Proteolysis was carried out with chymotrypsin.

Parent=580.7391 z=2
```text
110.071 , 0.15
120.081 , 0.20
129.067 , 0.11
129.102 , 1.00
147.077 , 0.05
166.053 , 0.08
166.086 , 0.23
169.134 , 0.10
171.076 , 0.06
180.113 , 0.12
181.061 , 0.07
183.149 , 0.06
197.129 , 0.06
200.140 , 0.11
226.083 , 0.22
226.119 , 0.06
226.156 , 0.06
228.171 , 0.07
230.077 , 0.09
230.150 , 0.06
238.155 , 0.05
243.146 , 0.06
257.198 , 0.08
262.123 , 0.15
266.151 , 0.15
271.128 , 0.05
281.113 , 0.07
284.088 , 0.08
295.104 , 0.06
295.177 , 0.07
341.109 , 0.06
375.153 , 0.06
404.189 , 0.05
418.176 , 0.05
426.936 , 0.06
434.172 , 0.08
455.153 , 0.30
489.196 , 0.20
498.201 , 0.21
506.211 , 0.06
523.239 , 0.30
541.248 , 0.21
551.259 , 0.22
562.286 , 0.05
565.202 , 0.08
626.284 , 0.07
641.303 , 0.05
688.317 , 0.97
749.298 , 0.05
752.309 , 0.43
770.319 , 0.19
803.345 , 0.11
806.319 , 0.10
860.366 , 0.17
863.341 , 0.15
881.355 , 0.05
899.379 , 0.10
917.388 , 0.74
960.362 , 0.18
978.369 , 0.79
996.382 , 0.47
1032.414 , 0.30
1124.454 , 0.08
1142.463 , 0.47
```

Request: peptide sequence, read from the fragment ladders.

The precursor, m/z 580.7391 with charge state 2+, has neutral mass 1159.464 Da.

With water plus a proton (19.018) as the starting point, the y ladder from the C-terminus reads:
y1 166.086: +147.068 = F
y2 281.113: +115.027 = D
y? 551.259: +270.146 = a gap consistent with N + R
y? 688.317: +137.058 = H
y? 803.345: +115.028 = D
y? 860.366: +57.021 = G
y? 917.388: +57.022 = G
y? 1032.414: +115.026 = D
End of the y ladder to MH+: 128.06 = Q

The steps fix QDGGDH(270.146 Da)DF, where a mass stands for residues that they leave open.

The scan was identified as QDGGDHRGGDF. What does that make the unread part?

RGG accounts for the 270.146 gap (calc. 270.144).
Peptide mass: 1159.464 Da (calculated).

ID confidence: 99%
Fragment ions: immonium H 110.071, immonium F 120.081, y1 166.086, b2-H2O 226.083, int. DGG 230.077, y2 281.113, b3-NH3 284.088, b4-NH3 341.109, b7-NH3(2+) 375.153, b5-H2O 455.153, b10-H2O(2+) 489.196, b10(2+) 498.201, y5 551.259, y6 688.317, b7-NH3 749.298, y7 803.345, b8-NH3 806.319, y8 860.366, b9-NH3 863.341, y9-H2O 899.379, y9 917.388, b10-NH3 978.369, y10 1032.414